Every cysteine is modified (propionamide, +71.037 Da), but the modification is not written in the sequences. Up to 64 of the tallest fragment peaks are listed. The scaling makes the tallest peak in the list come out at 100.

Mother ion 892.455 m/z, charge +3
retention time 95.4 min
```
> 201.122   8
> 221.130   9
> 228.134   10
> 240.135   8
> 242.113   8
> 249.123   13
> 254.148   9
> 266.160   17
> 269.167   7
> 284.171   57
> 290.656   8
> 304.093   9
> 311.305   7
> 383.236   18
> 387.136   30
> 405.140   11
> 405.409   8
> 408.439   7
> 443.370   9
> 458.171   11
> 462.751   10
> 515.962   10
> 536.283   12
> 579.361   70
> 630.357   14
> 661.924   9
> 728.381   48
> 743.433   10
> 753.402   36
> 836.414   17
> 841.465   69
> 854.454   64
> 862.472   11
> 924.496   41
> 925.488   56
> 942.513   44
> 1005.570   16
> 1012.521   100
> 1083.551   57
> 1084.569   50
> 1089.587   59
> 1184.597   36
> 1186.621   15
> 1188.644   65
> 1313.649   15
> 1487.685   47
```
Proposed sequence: KIEDELITFVCETASATCPVVHK
Estimated probability: 99%
Modified residues: only the fixed ones
Monoisotopic mass: 2674.3346 Da
Backbone bonds with an ion: 15 of 22
Protein: Collagen alpha-1(XIV) chain (COL14A1, Q05707)
Location: 1200-1222
Species: Homo sapiens
Fragment matches:
```
> 201.122   8 (n/a)
> 221.130   9 (int TF-CO)
> 228.134   10 (n/a)
> 240.135   8 (n/a)
> 242.113   8 (n/a)
> 249.123   13 (int TF)
> 254.148   9 (n/a)
> 266.160   17 (y2-H2O)
> 269.167   7 (n/a)
> 284.171   57 (y2)
> 290.656   8 (n/a)
> 304.093   9 (int CE)
> 311.305   7 (n/a)
> 383.236   18 (y3)
> 387.136   30 (n/a)
> 405.140   11 (int CET)
> 405.409   8 (n/a)
> 408.439   7 (n/a)
> 443.370   9 (n/a)
> 458.171   11 (n/a)
> 462.751   10 (b8-H2O²⁺)
> 515.962   10 (n/a)
> 536.283   12 (b9-H2O²⁺)
> 579.361   70 (y5)
> 630.357   14 (n/a)
> 661.924   9 (n/a)
> 728.381   48 (b6)
> 743.433   10 (n/a)
> 753.402   36 (y6)
> 836.414   17 (n/a)
> 841.465   69 (b7)
> 854.454   64 (y7)
> 862.472   11 (n/a)
> 924.496   41 (b8-H2O)
> 925.488   56 (y8)
> 942.513   44 (b8)
> 1005.570   16 (n/a)
> 1012.521   100 (y9)
> 1083.551   57 (y10)
> 1084.569   50 (n/a)
> 1089.587   59 (b9)
> 1184.597   36 (y11)
> 1186.621   15 (n/a)
> 1188.644   65 (b10)
> 1313.649   15 (y12)
> 1487.685   47 (y13)
```

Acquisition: Organism: Homo sapiens. Recorded for this sample: material: brain tissue, Brodmann area 39; extract: sarkosyl-insoluble fraction; clinical group: progressive supranuclear palsy. Digestion of the proteins employed trypsin. The spectra come from Q Exactive HF, and fragmentation was by HCD.